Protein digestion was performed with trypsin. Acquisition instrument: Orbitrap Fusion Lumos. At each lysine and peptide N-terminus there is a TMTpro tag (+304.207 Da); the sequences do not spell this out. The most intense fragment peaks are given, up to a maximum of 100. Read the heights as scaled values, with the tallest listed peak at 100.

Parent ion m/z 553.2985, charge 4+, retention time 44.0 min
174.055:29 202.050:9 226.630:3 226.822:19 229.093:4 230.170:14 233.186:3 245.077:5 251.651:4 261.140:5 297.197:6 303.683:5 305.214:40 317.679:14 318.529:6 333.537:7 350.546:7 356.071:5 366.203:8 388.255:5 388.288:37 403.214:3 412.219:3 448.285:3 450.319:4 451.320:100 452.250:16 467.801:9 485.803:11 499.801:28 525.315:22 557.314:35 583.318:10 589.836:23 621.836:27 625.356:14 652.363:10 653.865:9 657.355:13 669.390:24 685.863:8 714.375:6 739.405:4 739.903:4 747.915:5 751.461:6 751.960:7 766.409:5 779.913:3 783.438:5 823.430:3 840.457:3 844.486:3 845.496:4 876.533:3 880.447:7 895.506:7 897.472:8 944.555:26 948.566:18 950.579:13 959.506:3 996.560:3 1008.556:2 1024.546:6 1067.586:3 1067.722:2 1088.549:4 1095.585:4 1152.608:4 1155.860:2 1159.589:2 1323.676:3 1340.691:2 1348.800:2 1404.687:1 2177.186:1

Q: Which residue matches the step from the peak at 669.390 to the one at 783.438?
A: Observed 114.048, residue mass 114.043, matched to asparagine (N).

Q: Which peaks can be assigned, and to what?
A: 451.32 is y1 +K; 669.39 is y2 +W(+31.99); 783.44 is y3 +N; 840.46 is y4 +G; 897.47 is y5 +G; 452.25 is b1 +M(+15.99); 499.80 is b3(2+) +NK; 557.31 is b4(2+) +D; 621.84 is b5(2+) +E; 657.36 is b6(2+) +A; 685.86 is b7(2+) +G; 714.38 is b8(2+) +G; 652.36 is y2-NH3; 766.41 is y3-NH3; 823.43 is y4-NH3; 412.22 is y4-NH3(2+); 229.09 is GGN internal; 305.21 is cleaved tag

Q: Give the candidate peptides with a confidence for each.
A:
1. M(+15.99)NKDEAGGNW(+31.99)K (prob. 90%)

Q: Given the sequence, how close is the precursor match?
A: The expected m/z is 553.2978, making the error +1.4 ppm.